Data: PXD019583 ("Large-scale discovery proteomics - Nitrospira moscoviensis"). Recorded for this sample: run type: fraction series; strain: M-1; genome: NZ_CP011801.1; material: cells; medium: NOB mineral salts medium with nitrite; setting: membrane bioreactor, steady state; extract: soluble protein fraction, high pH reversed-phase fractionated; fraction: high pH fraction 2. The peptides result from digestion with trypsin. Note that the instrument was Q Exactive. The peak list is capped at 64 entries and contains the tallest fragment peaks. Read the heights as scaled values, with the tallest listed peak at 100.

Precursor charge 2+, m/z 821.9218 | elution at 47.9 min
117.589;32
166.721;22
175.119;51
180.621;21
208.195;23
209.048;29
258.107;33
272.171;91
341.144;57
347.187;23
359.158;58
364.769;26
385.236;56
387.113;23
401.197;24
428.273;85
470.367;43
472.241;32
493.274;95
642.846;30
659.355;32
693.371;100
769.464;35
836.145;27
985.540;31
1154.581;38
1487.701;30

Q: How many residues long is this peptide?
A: Its length is 15 residues.

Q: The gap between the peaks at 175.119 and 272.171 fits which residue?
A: The difference is 97.052, which corresponds to proline (P), residue mass 97.053.

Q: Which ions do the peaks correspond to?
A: [(175.119, "y1 +R"), (272.171, "y2 +P"), (428.273, "y3 +R"), (769.464, "y6 +LID"), (985.540, "y8 +TD"), (493.274, "y8++"), (642.846, "y11++ +IAD"), (693.371, "y12++ +T"), (258.107, "b3 +AAD"), (359.158, "b4 +T"), (472.241, "b5 +I"), (1154.581, "y10-NH3"), (341.144, "b4-H2O")]

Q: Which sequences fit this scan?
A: AADTIADTDLIDRPR - 99%

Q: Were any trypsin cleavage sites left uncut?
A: No.

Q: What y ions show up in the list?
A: y1, y2, y3, y6, y8, y11 and y12.